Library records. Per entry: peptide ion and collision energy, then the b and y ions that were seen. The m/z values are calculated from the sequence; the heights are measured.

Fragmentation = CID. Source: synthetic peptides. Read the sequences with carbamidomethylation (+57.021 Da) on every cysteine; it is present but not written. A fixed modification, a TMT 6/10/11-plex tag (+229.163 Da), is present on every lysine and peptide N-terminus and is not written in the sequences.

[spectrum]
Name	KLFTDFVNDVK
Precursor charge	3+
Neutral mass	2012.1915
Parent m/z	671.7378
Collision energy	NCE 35
m/z	Relative	assignment
294.218	2.00	b1^2
350.760	3.00	b2^2
376.276	13.00	y1
424.294	7.00	b3^2
474.818	2.00	b4^2
475.344	35.01	y2
532.331	100.00	b5^2
533.293	4.00	y7^2
587.428	2.00	b1
590.371	9.00	y3
605.865	38.99	b6^2
655.400	35.01	b7^2
657.351	6.00	y9^2
704.414	24.00	y4
712.421	14.00	b8^2
713.893	1.00	y10^2
769.935	34.01	b9^2
803.482	7.00	y5
819.469	4.00	b10^2
950.551	18.01	y6
1063.655	2.00	b5
1065.578	2.00	y7
1166.625	2.00	y8
1210.724	1.00	b6
1309.792	1.00	b7

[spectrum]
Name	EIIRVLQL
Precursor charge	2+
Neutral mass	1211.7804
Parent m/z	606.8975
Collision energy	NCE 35
m/z	Relative	assignment
260.160	6.00	y2
359.213	37.01	b1
371.245	41.99	b4^2
373.245	2.00	y3
420.779	18.01	b5^2
472.313	39.99	y4
477.321	46.00	b6^2
541.350	100.00	b7^2
585.381	37.99	b3
628.414	13.00	y5
741.498	35.01	y6
840.550	4.00	b5
854.582	50.00	y7
953.635	13.00	b6
1081.693	2.00	b7

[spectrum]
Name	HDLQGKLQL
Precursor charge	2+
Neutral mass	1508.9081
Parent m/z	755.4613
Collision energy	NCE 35
m/z	Relative	assignment
365.755	1.00	y4^2
367.229	20.00	b1
482.256	100.00	b2
569.343	64.99	b6^2
595.340	20.00	b3
625.885	50.98	b7^2
689.914	91.99	b8^2
723.399	38.99	b4
730.502	8.00	y4
780.420	5.00	b5
787.524	38.99	y5
915.582	27.00	y6
1028.667	81.98	y7
1137.678	2.00	b6
1143.693	45.00	y8
1250.762	2.00	b7

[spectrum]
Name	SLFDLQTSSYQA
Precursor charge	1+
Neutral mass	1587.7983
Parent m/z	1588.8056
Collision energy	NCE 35
m/z	Relative	assignment
577.355	7.00	b3
692.382	79.00	b4
805.466	32.01	b5
897.431	1.00	y8
933.524	58.98	b6
1034.572	29.00	b7
1121.604	25.00	b8
1159.527	2.00	y10
1208.636	23.00	b9
1272.611	2.00	y11
1371.699	31.01	b10
1499.758	100.00	b11

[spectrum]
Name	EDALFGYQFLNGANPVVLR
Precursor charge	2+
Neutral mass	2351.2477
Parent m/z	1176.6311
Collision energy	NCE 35
m/z	Relative	assignment
359.213	10.91	b1
387.271	5.45	y3
470.272	5.45	y9^2
474.240	92.72	b2
545.277	39.99	b3
583.393	32.74	y5
600.348	3.64	y11^2
658.361	65.48	b4
664.378	5.45	y12^2
697.436	18.18	y6
768.473	14.55	y7
774.420	9.09	y14^2
805.429	27.27	b5
825.494	32.74	y8
847.954	5.45	y15^2
862.451	39.99	b6
939.537	29.10	y9
940.015	18.18	y17^2
997.528	29.10	y18^2
1025.514	30.91	b7
1052.621	14.55	y10
1153.573	100.00	b8
1199.690	47.27	y11
1300.641	7.28	b9
1327.748	21.81	y12
1413.725	16.37	b10
1490.811	18.18	y13
1527.768	25.46	b11
1547.833	85.45	y14
1584.790	7.28	b12
1655.827	9.09	b13
1694.901	56.35	y15
1769.870	23.63	b14
1807.985	5.45	y16
1879.022	47.27	y17
1965.991	9.09	b16
1994.049	7.28	y18

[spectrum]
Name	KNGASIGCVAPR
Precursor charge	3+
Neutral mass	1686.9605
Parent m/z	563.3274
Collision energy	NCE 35
m/z	Relative	assignment
175.119	7.00	y1
272.172	9.00	y2
294.218	13.00	b1^2
301.658	2.00	y5^2
330.168	2.00	y6^2
343.209	9.00	y3
351.239	16.00	b2^2
379.750	27.00	b3^2
386.710	3.00	y7^2
415.268	47.00	b4^2
430.226	6.00	y8^2
442.277	10.00	y4
458.784	83.98	b5^2
465.745	2.00	y9^2
515.326	39.99	b6^2
543.837	23.00	b7^2
551.277	17.00	y11^2
587.428	6.00	b1
602.308	13.00	y5
623.853	100.00	b8^2
659.329	72.02	y6
673.387	62.01	b9^2
701.471	7.00	b2
708.905	70.02	b10^2
757.432	25.00	b11^2
758.492	22.00	b3
772.413	20.00	y7
829.530	4.00	b4
859.445	30.00	y8
916.562	3.00	b5
930.483	7.00	y9
987.504	8.00	y10
1029.646	2.00	b6
1086.667	1.00	b7
1101.547	8.00	y11

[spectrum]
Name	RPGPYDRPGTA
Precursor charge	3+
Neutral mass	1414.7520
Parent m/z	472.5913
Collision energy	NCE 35
m/z	Relative	assignment
191.103	2.86	y2
193.639	2.86	b1^2
270.676	5.71	b3^2
345.177	8.57	y4
386.271	8.57	b1
400.734	5.71	b5^2
438.714	14.28	y8^2
458.248	100.00	b6^2
501.278	25.71	y5
515.751	25.71	y10^2
536.298	17.14	b7^2
616.305	22.85	y6
779.368	17.14	y7
876.421	8.57	y8
1030.495	2.86	y10

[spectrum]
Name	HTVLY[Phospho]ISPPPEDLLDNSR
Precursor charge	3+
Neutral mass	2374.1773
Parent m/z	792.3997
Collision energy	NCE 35
m/z	Relative	assignment
340.718	3.00	b4^2
359.198	2.00	y6^2
376.194	14.00	y3
416.712	2.00	y7^2
462.233	22.00	b5^2
468.277	1.00	b2
491.221	5.00	y4
518.775	15.00	b6^2
529.759	3.00	y9^2
562.291	29.00	b7^2
567.345	5.00	b3
578.286	12.00	y10^2
604.305	6.00	y5
610.818	4.00	b8^2
626.812	100.00	y11^2
659.344	3.00	b9^2
670.328	17.00	y12^2
680.429	12.00	b4
707.870	3.00	b10^2
717.389	5.00	y6
726.870	4.00	y13^2
772.392	21.00	b11^2
829.905	2.00	b12^2
832.416	3.00	y7
848.385	3.00	y14^2
886.447	6.00	b13^2
923.459	6.00	b5
942.989	8.00	b14^2
954.461	2.00	y16^2
961.458	1.00	y8
1000.503	6.00	b15^2
1036.543	7.00	b6
1057.524	2.00	b16^2
1058.511	5.00	y9
1101.040	3.00	b17^2
1123.575	37.99	b7
1155.564	13.00	y10
1252.617	24.00	y11
1339.649	5.00	y12

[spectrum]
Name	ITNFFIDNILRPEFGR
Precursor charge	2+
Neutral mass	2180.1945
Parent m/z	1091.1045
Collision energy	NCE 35
m/z	Relative	assignment
343.254	8.33	b1
379.209	16.66	y3
444.302	5.95	b2
551.312	5.95	y9^2
558.345	14.28	b3
605.304	39.28	y5
705.413	22.62	b4
738.902	1.19	y12^2
761.405	3.57	y6
788.956	11.90	b11^2
812.436	4.76	y13^2
837.482	2.38	b12^2
852.482	28.56	b5
869.457	4.76	y14^2
874.489	4.76	y7
902.004	11.90	b13^2
919.981	7.14	y15^2
965.566	22.62	b6
987.573	5.95	y8
1004.049	19.04	b15^2
1080.593	98.83	b7
1101.616	100.00	y9
1194.636	10.71	b8
1216.643	5.95	y10
1307.720	11.90	b9
1329.727	3.57	y11
1420.804	13.10	b10
1476.796	4.76	y12
1576.905	36.91	b11
1623.864	3.57	y13
1673.958	1.19	b12
1803.000	33.33	b13
1838.955	2.38	y15
1950.069	2.38	b14

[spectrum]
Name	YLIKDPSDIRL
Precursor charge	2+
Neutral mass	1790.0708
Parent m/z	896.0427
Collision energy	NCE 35
m/z	Relative	assignment
288.203	5.00	y2
393.234	2.00	b1
401.287	33.01	y3
506.318	2.00	b2
546.347	1.00	b5^2
586.845	6.00	y8^2
619.402	2.00	b3
695.903	2.00	b8^2
699.930	1.00	y10^2
700.399	79.98	y6
815.426	2.00	y7
830.495	6.00	b10^2
976.660	4.00	b4
1091.687	100.00	b5
1172.684	2.00	y8
1285.768	1.00	y9
1390.798	31.01	b8
1398.852	1.00	y10

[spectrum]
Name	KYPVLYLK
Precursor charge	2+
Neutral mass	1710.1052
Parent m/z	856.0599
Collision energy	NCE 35
m/z	Relative	assignment
376.276	41.99	y1
473.810	10.00	b4^2
489.360	29.00	y2
530.352	18.99	b5^2
587.428	91.02	b1
611.884	27.00	b6^2
652.423	49.00	y3
668.426	9.00	b7^2
750.491	68.99	b2
765.507	34.01	y4
847.544	7.00	b3
864.576	4.00	y5
946.613	26.00	b4
961.628	100.00	y6
1059.697	34.01	b5
1124.692	71.00	y7
1222.760	33.01	b6
1335.844	31.01	b7